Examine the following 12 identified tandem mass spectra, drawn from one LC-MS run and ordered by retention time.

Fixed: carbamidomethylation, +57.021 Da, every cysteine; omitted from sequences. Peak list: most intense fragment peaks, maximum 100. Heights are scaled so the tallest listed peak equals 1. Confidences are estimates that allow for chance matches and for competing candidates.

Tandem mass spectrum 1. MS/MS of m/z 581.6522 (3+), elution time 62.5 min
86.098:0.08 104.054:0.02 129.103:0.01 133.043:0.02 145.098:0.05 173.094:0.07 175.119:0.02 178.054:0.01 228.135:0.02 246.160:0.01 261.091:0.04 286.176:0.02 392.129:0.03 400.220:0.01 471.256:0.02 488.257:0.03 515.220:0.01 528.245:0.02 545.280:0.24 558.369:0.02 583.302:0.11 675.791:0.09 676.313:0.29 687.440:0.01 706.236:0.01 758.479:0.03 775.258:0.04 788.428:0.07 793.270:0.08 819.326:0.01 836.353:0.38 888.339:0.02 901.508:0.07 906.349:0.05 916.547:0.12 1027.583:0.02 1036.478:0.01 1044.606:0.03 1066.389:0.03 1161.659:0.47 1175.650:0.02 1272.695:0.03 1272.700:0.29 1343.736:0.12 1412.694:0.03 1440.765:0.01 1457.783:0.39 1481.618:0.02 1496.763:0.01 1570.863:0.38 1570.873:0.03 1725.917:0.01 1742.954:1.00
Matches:
  TAINAPMQGTAADIIKK [0.99]
Mods: none; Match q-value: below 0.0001; Precursor neutral mass: 1741.935 Da
Ions assigned: y6 = 687.440, y7 +A = 758.479, y9 +GT = 916.547, y10 +Q = 1044.606, y11 +M = 1175.650, y12 +P = 1272.700, y13 +A = 1343.736, y14 +N = 1457.783, y15 +I = 1570.863, b2 +TA = 173.094, b3 +I = 286.176, b4 +N = 400.220, b5 +A = 471.256, y1-H2O = 129.103, y10-NH3 = 1027.583, y14-NH3 = 1440.765, a2 = 145.098, p = 1742.954, imm L/I = 86.098, imm M = 104.054

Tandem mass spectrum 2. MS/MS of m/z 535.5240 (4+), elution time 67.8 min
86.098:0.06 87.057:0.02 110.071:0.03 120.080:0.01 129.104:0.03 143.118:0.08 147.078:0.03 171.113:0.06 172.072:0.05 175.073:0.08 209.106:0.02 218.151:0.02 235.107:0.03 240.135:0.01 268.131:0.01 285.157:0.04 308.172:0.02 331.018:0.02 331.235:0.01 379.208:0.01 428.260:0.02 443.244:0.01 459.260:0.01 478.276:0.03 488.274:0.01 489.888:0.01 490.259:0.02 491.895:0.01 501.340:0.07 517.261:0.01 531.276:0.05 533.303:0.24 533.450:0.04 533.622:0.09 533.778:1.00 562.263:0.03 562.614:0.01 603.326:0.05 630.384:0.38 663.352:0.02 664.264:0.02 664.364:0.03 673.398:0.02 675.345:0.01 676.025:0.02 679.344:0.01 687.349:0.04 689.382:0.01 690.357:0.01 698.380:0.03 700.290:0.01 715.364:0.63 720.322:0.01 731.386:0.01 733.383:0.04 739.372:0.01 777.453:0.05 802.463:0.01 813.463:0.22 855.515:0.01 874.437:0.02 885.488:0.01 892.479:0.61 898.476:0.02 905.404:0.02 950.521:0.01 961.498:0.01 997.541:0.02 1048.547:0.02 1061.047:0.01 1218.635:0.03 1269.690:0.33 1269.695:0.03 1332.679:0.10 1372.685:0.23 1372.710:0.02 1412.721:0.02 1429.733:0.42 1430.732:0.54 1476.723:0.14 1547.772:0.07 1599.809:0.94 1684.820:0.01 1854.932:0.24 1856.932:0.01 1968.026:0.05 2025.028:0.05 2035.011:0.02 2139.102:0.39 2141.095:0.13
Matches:
  NGIAVHAPEDANHPLWIER [0.90]
Mods: none; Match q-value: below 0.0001; Precursor neutral mass: 2138.067 Da
Ions assigned: y4 = 603.326, y6 +PL = 813.463, y7 +H = 950.521, y9+++ +AN = 379.208, y12 +PED = 1476.723, y13 +A = 1547.772, y14 +H = 1684.820, y16 +AV = 1854.932, y17 +I = 1968.026, y18 +G = 2025.028, b2 +NG = 172.072, b3 +I = 285.157, b7 = 663.352, b3-NH3 = 268.131, a1 = 87.057, p-NH3++++ = 531.276, imm L/I = 86.098, imm H = 110.071

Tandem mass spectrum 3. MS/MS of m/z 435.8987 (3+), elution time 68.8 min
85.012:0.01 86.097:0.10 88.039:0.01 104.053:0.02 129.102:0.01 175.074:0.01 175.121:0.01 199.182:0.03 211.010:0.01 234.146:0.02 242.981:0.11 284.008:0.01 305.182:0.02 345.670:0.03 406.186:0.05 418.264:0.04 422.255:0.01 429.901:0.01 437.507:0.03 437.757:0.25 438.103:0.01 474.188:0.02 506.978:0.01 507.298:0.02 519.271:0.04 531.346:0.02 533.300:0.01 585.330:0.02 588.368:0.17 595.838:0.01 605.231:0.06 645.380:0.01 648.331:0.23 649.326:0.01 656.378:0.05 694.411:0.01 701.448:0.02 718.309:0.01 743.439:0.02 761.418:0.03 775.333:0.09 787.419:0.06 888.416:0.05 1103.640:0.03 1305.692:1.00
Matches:
  DSDRMLGLLASK [0.99]
Mods: none; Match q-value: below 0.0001; Precursor neutral mass: 1304.674 Da
Ions assigned: y2 +SK = 234.146, y3 +A = 305.182, y4 +L = 418.264, y5 +L = 531.346, y6 +G = 588.368, y7 +L = 701.448, y10 +DRM = 1103.640, y11++ +S = 595.838, b4 = 474.188, b5 +M = 605.231, b6 +L = 718.309, b7 +G = 775.333, b8 +L = 888.416, y1-H2O = 129.102, a1 = 88.039, a2 = 175.074, p-H2O+++ = 429.901, imm L/I = 86.097, imm M = 104.053

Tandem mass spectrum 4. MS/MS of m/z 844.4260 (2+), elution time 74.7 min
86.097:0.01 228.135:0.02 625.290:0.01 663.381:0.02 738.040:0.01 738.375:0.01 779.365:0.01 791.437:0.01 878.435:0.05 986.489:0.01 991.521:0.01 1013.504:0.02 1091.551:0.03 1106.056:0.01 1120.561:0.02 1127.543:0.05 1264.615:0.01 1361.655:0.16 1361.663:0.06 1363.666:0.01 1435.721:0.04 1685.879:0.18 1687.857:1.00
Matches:
  GGLVPHNFQISTFDR [0.90]
Mods: none; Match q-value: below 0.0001; Precursor neutral mass: 1686.837 Da
Ions assigned: y5 = 625.290, y6 +I = 738.375, y8 +FQ = 1013.504, y9 +N = 1127.543, y10 +H = 1264.615, y11 +P = 1361.663, b3 +GGL = 228.135, p = 1687.857, imm L/I = 86.097

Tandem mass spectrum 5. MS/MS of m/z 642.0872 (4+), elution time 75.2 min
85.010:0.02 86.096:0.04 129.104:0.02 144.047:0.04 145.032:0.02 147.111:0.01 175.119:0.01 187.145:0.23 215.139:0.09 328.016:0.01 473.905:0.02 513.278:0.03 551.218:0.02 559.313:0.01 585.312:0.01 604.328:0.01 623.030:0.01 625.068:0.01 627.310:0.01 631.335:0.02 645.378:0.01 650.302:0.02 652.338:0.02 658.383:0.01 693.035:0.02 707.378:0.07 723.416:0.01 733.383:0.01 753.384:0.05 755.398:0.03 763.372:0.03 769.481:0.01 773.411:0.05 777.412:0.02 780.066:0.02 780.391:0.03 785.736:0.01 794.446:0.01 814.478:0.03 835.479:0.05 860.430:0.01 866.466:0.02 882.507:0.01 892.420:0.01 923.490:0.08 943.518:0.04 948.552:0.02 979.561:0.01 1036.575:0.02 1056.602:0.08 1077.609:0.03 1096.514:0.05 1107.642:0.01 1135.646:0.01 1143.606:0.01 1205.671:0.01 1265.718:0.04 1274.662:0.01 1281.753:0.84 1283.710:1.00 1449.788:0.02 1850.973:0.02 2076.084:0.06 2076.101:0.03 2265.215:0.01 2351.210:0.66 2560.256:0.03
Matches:
  TLSSTPQGKDTPFQELKGNLTFR [0.99]
Mods: none; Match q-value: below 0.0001; Precursor neutral mass: 2564.320 Da
Ions assigned: y1 +R = 175.119, y6 = 707.378, y7 +K = 835.479, y8 +L = 948.552, y9 +E = 1077.609, y10 +Q = 1205.671, y12 +PF = 1449.788, y16 = 1850.973, y18 +PQ = 2076.084, y20+++ +ST = 755.398, y21 +S = 2351.210, b2 +TL = 215.139, a2 = 187.145, PQGKDT internal = 627.310, imm L/I = 86.096

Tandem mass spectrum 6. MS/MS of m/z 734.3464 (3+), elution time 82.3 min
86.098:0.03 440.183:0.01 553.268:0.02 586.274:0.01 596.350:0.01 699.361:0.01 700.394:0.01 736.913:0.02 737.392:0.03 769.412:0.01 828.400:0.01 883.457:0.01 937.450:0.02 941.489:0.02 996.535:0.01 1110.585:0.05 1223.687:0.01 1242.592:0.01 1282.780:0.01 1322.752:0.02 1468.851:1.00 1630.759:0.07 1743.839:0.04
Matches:
  EAGAEITTGEDWIELNMHGK [0.90]
Mods: none; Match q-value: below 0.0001; Precursor neutral mass: 2200.017 Da
Ions assigned: y5 = 586.274, y6 +L = 699.361, y7 +E = 828.400, y8 +I = 941.489, y10 +DW = 1242.592, y14 = 1630.759, y15 +I = 1743.839, b5-H2O = 440.183, b6-H2O = 553.268, imm L/I = 86.098

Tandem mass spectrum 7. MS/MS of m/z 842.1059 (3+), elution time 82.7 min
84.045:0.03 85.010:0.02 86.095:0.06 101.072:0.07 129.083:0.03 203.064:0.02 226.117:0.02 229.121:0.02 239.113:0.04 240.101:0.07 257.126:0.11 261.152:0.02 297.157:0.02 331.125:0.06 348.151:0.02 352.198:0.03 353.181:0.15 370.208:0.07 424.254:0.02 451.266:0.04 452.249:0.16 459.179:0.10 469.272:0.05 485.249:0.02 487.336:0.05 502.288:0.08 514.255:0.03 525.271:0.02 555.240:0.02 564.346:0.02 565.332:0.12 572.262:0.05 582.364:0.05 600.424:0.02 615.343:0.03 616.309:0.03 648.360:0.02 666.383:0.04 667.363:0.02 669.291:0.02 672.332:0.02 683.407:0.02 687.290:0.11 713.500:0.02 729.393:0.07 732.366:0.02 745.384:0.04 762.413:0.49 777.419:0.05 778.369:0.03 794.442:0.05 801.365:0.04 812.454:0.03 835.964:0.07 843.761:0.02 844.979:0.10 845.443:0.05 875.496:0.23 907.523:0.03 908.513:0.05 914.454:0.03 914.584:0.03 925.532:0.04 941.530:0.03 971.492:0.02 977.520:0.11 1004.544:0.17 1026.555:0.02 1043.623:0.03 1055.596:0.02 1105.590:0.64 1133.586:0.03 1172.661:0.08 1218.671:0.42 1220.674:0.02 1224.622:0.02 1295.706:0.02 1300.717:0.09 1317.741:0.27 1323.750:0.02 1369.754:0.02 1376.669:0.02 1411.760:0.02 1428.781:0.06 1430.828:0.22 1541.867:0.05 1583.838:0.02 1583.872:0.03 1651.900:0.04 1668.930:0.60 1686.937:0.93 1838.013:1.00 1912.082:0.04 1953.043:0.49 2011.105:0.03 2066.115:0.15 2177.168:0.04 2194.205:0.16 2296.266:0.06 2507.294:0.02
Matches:
  SDQQLDPQALQQEENSLIALRK [0.99]
Mods: none; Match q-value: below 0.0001; Precursor neutral mass: 2523.296 Da
Ions assigned: y4 = 487.336, y5 +I = 600.424, y6 +L = 713.500, y8 +NS = 914.584, y9 +E = 1043.623, y10 +E = 1172.661, y11 +Q = 1300.717, y12 +Q = 1428.781, y13 +L = 1541.867, y16 +PQA = 1838.013, y17 +D = 1953.043, y18 +L = 2066.115, y19 +Q = 2194.205, b2 +SD = 203.064, b3 +Q = 331.125, b4 +Q = 459.179, b5 +L = 572.262, b6 +D = 687.290, y12-NH3 = 1411.760, y19-NH3 = 2177.168, b5-NH3 = 555.240, b6-H2O = 669.291, PQA internal = 297.157, QQL internal = 370.208, imm E-H2O = 84.045, imm L/I = 86.095, imm Q = 101.072

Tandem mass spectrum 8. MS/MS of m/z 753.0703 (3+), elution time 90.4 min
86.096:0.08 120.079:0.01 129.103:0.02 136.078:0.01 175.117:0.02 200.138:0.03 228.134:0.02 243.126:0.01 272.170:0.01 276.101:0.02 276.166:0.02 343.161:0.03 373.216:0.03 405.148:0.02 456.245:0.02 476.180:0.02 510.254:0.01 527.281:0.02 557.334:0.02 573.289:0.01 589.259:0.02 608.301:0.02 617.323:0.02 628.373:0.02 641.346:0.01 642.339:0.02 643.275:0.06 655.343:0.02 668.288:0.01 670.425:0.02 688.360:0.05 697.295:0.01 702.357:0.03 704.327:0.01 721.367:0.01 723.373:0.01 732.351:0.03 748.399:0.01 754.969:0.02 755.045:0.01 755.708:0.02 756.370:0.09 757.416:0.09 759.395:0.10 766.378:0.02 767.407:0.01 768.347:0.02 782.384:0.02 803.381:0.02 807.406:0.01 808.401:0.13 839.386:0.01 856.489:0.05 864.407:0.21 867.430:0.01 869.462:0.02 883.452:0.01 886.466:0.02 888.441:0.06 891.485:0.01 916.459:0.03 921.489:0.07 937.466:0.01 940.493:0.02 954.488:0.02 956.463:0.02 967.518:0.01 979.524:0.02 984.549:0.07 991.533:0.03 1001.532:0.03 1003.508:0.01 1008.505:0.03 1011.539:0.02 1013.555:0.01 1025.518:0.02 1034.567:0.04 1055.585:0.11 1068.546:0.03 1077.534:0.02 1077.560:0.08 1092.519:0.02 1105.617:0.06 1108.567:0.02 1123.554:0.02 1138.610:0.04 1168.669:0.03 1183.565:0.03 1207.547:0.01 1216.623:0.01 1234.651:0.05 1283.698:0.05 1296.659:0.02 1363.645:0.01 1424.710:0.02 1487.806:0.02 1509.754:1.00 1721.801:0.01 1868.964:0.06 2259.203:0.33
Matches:
  KLFPALYQLDGAALLHDDTR [0.90]
Mods: none; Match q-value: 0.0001; Precursor neutral mass: 2256.189 Da
Ions assigned: y1 +R = 175.117, y2 +T = 276.166, y5 +HDD = 643.275, y6 +L = 756.370, y7 +L = 869.462, y8 +A = 940.493, y9 +A = 1011.539, y10 +G = 1068.546, y11 +D = 1183.565, y12 +L = 1296.659, y13 +Q = 1424.710, y16++ +ALY = 886.466, y17 +P = 1868.964, y18++ +F = 1008.505, b5 = 557.334, b6 +L = 670.425, b18++ = 991.533, imm L/I = 86.096, imm F = 120.079, imm Y = 136.078

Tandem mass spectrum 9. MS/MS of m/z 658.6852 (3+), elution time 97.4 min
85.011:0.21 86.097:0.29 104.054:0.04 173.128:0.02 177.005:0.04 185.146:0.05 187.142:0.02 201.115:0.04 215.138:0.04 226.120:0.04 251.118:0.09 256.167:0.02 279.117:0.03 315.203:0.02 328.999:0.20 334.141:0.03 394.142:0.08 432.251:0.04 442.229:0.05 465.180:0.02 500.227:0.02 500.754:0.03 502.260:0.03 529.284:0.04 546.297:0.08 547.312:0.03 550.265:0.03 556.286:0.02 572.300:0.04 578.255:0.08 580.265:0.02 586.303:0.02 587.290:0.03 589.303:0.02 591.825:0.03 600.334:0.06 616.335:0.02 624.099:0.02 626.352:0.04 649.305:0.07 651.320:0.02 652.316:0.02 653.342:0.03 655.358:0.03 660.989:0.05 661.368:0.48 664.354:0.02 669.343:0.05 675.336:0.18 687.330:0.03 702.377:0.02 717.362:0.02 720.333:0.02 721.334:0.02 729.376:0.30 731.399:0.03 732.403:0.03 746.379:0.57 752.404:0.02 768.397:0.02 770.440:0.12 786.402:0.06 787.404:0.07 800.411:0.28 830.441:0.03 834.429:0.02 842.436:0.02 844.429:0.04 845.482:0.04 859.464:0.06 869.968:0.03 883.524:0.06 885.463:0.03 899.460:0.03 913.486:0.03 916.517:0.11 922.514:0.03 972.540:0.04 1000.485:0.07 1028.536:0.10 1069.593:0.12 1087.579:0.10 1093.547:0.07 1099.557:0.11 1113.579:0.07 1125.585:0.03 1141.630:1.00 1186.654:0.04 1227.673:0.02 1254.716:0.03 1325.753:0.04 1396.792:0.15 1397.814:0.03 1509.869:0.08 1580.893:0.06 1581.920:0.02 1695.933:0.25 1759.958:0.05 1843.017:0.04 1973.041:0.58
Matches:
  MFDALAAIPQALNIDKSR [0.99]
Mods: none; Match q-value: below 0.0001; Precursor neutral mass: 1973.034 Da
Ions assigned: y6 = 732.403, y7 +L = 845.482, y8 +A = 916.517, y10 +PQ = 1141.630, y11 +I = 1254.716, y12 +A = 1325.753, y13 +A = 1396.792, y14 +L = 1509.869, y15 +A = 1580.893, y16 +D = 1695.933, y17 +F = 1843.017, b2 +MF = 279.117, b3 +D = 394.142, b4 +A = 465.180, b5 +L = 578.255, b6 +A = 649.305, b7 +A = 720.333, y17-NH3++ = 913.486, a2 = 251.118, a5 = 550.265, ALA internal = 256.167, FDA internal = 334.141, imm L/I = 86.097, imm M = 104.054
Apparently also in the isolation window: TLGEASQVVDLLAENGLSR (3+, m/z 658.02): b2 = 215.138, y5 = 546.297, b7 = 687.330, y7 = 746.379, b8 = 786.402, y8 = 859.464, b9 = 885.463, y9 = 972.540, y10 = 1087.579, b11 = 1113.579

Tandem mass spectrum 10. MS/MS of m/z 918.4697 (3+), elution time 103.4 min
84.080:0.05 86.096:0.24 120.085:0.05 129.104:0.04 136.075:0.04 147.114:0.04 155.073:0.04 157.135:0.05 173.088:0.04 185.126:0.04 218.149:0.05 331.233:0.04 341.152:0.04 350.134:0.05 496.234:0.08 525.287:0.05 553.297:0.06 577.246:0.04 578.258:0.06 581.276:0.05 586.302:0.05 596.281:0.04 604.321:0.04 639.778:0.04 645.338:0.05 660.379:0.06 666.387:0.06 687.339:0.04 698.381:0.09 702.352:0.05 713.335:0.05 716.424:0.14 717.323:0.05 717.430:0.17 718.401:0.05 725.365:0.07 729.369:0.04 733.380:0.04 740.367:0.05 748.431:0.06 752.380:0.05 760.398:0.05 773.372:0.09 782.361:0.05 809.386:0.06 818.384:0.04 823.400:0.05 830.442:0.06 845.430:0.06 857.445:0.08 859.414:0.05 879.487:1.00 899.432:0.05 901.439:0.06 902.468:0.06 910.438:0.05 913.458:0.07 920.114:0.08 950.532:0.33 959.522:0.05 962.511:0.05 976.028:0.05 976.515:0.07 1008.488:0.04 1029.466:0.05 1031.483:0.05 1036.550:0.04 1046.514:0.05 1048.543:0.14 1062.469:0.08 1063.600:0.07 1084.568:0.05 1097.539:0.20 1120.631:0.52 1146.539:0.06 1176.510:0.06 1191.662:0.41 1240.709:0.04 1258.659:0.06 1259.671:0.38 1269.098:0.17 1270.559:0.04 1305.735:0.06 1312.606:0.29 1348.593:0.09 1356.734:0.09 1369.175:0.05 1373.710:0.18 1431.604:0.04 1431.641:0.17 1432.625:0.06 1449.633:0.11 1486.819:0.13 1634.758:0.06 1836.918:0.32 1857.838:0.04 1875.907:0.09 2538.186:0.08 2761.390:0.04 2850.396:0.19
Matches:
  NPFHPFSSFDTATLAGLAYGQTVLAK [0.99]
Mods: none; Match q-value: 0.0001; Precursor neutral mass: 2752.387 Da
Ions assigned: y1 +K = 147.114, y2 +A = 218.149, y3 +L = 331.233, y7 = 716.424, y8 +Y = 879.487, y9 +A = 950.532, y10 +L = 1063.600, y11 +G = 1120.631, y12 +A = 1191.662, b4 = 496.234, b10 = 1176.510, b12 +TA = 1348.593, b13 +T = 1449.633, b7-H2O = 809.386, b13-H2O = 1431.641, b13-NH3 = 1432.625, SFD internal = 350.134, PFHPFS internal = 713.335, imm K-NH3 = 84.080, imm L/I = 86.096, imm Y = 136.075

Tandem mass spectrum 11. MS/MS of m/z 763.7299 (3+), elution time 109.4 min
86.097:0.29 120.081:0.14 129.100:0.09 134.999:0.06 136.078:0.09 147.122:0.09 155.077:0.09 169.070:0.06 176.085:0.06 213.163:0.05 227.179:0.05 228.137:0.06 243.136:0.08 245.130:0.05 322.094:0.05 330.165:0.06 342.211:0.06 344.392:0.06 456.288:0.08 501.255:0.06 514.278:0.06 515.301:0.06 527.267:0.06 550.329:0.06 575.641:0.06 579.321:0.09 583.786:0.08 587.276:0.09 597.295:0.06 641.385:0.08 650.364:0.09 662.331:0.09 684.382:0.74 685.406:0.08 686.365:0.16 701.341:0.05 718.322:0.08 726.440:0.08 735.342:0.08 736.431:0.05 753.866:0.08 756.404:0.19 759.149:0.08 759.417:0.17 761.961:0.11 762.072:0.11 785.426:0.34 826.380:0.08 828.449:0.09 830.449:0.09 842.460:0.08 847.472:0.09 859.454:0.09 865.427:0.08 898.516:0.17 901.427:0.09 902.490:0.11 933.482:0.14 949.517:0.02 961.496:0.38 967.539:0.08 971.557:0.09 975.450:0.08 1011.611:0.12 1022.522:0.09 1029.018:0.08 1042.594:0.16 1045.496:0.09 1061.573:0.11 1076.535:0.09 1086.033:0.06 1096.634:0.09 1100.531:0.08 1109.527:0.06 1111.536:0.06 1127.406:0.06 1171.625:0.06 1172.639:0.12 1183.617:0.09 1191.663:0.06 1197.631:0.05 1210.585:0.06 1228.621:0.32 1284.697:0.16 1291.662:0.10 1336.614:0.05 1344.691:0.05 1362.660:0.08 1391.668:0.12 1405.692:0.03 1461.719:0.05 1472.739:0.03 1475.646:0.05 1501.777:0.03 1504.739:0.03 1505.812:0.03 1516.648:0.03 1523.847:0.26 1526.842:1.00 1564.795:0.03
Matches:
  IEVPFELVDGEYLTPLPAMR [0.90]
Mods: none; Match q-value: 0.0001; Precursor neutral mass: 2288.168 Da
Ions assigned: y6 = 684.382, y7 +T = 785.426, y8 +L = 898.516, y9 +Y = 1061.573, y12 +DGE = 1362.660, y13 +V = 1461.719, b2 +IE = 243.136, b7 = 828.449, b11 = 1228.621, b12 +Y = 1391.668, b13 +L = 1504.739, b11-H2O = 1210.585, PFELVD internal = 701.341, imm L/I = 86.097, imm F = 120.081, imm Y = 136.078

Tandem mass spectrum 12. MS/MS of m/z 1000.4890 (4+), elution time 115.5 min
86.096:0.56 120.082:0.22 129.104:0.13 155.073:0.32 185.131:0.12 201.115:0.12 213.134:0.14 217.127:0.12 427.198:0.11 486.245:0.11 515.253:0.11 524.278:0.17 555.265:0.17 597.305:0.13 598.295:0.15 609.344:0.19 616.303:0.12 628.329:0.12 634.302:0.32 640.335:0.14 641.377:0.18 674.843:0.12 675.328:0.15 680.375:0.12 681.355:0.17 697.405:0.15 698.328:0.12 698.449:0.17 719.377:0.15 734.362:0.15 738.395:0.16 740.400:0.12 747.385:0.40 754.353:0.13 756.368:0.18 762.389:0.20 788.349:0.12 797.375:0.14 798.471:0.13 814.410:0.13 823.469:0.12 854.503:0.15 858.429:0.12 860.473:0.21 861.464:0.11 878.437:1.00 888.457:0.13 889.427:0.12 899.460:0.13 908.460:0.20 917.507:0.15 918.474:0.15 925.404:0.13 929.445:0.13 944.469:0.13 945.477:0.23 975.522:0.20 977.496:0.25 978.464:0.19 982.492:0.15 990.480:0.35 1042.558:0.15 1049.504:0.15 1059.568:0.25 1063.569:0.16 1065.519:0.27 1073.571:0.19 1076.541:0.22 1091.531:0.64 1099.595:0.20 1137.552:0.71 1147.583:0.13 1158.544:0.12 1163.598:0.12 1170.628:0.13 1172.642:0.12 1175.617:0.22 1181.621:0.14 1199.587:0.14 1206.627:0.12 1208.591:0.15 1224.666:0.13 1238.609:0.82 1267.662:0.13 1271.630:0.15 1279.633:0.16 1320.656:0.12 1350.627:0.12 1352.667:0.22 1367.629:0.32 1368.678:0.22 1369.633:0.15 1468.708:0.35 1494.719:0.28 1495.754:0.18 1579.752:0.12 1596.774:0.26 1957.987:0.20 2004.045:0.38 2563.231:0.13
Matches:
  AFEEKFGVSAAAASAGPAAAAAVVEEQTEFNVMLTEAGEK [0.90]
Mods: none; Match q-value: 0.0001; Precursor neutral mass: 3997.927 Da
Ions assigned: y6 = 634.302, y7 +L = 747.385, y8 +M = 878.437, y9 +V = 977.496, y10 +N = 1091.531, y11 +F = 1238.609, y12 +E = 1367.629, y13 +T = 1468.708, y14 +Q = 1596.774, b8 = 908.460, b11 +SAA = 1137.552, b12 +A = 1208.591, b13 +A = 1279.633, b16 +SAG = 1494.719, y5-H2O = 515.253, y6-H2O = 616.303, y12-NH3 = 1350.627, y14-NH3 = 1579.752, b6-H2O = 734.362, b9-NH3 = 978.464, b10-NH3 = 1049.504, b14-NH3++ = 675.328, b19-H2O++ = 858.429, b21-H2O++ = 929.445, imm L/I = 86.096, imm F = 120.082

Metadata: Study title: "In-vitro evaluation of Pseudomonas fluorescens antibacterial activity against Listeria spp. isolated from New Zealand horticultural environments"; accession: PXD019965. The biological source of the sample is Pseudomonas fluorescens. Conditions of this sample: material: cells; medium: BHI broth; time: 24 h growth; extract: whole-cell lysate, tryptic digest. Digestion was done with trypsin. The instrument used was TripleTOF 6600.